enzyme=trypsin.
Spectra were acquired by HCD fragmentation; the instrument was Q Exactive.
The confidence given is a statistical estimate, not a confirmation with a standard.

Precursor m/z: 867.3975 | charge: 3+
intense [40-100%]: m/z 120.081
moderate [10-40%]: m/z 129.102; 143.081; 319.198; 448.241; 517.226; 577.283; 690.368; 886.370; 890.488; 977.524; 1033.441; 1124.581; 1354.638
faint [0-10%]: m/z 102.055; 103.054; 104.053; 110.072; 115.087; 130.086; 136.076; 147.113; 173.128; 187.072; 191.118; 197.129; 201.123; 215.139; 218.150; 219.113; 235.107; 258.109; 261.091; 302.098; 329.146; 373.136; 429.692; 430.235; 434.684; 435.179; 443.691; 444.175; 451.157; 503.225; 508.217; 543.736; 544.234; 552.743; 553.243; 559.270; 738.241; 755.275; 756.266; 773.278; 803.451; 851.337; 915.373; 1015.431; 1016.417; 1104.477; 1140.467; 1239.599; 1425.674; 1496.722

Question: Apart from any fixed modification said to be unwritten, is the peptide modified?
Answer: Modifications to report: none.

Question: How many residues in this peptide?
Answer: Residue count: 24.

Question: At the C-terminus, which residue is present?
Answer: That is lysine (K).

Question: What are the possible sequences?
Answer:
1. QSHDMSSLFAAADDFSSLLEETAK	near certain

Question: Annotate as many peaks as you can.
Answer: 102.055 = imm. E; 104.053 = imm. M; 110.072 = imm. H; 115.087 = AA-CO internal; 120.081 = imm. F; 129.102 = y1-H2O; 130.086 = y1-NH3; 143.081 = AA internal; 147.113 = y1; 187.072 = AD internal; 191.118 = FA-CO internal; 201.123 = y2-NH3; 218.150 = y2; 219.113 = FA internal; 235.107 = FS internal; 258.109 = AAD internal; 302.098 = ADD internal; 319.198 = y3; 329.146 = AAAD internal; 373.136 = AADD internal; 434.684 = b8-H2O++; 435.179 = b8-NH3++; 443.691 = b8++; 448.241 = y4; 451.157 = b4-NH3; 508.217 = b9-H2O++; 517.226 = b9++; 543.736 = b10-H2O++; 544.234 = b10-NH3++; 552.743 = b10++; 553.243 = b10++ 13C; 559.270 = y5-H2O; 577.283 = y5; 690.368 = y6; 755.275 = b7-H2O; 756.266 = b7-NH3; 803.451 = y7; 886.370 = b8; 890.488 = y8; 977.524 = y9; 1015.431 = b9-H2O; 1016.417 = b9-NH3; 1033.441 = b9; 1104.477 = b10; 1124.581 = y10; 1354.638 = y12; 1425.674 = y13; 1496.722 = y14